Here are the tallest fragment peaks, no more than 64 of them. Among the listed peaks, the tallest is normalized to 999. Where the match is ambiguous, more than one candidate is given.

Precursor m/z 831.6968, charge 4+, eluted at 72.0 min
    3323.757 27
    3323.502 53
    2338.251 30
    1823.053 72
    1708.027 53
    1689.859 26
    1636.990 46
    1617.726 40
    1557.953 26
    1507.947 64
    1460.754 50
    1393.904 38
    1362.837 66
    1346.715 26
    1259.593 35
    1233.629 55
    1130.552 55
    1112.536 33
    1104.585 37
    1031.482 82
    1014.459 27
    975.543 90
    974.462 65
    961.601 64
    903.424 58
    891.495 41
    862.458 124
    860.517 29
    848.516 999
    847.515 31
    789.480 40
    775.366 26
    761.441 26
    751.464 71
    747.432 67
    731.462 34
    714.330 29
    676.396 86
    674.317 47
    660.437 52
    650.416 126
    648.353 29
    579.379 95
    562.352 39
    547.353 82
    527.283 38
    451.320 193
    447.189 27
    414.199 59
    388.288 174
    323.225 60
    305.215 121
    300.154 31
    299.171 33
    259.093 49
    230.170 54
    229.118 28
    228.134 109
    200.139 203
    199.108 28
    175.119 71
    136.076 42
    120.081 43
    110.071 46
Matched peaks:
451.320: y1 +K[+304.2071]
579.379: y2 +Q
650.416: y3 +A
751.464: y4 +T
848.516: y5 +P
961.601: y6 +I
1393.904: y7 +K[+304.2071]
1507.947: y8 +N
1636.990: y9 +E
1708.027: y10 +A
1823.053: y11 +D
228.134: b2 +NI
299.171: b3 +A
414.199: b4 +D
527.283: b5 +L
674.317: b6 +M[+15.9949]
775.366: b7 +T
903.424: b8 +Q
974.462: b9 +A
1031.482: b10 +G
1130.552: b11 +V
1259.593: b12 +E
562.352: y2-NH3
1014.459: b10-NH3
1112.536: b11-H2O
200.139: a2
3323.757: prec
199.108: int PT
229.118: int DL
259.093: int EE
300.154: int IAD
447.189: int ADLM[+15.9949]
547.353: int NK[+304.2071]
660.437: int NK[+304.2071]I
676.396: int ENK[+304.2071]
747.432: int AENK[+304.2071]
789.480: int ENK[+304.2071]I
305.215: whole tag
Best match: NIADLM[+15.9949]TQAGVEELDAENK[+304.2071]IPTAQK[+304.2071]
Certainty: 99%
Other contenders: none
Elemental formula: C130[13C]14H241N33[15N]4O49S
Precursor mass error: +0.2 ppm
Bonds covered: 22 of 24
Protein's organism: Rattus norvegicus
Stretches of unproven order: N1-I2, E13-L14

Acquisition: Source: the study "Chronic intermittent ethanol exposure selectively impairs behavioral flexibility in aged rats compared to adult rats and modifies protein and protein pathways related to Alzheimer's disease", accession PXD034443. The biological source of the sample is Rattus norvegicus. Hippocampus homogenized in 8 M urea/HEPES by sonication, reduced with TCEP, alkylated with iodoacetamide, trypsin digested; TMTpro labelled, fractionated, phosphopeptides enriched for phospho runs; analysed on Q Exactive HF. Sample details: material: hippocampus; time: young adult (8 weeks old at start); tmt mix: ethanol gavage and water gavage rats; fraction: 16. Peptides were produced with trypsin as the protease. The measurements were made on Q Exactive HF.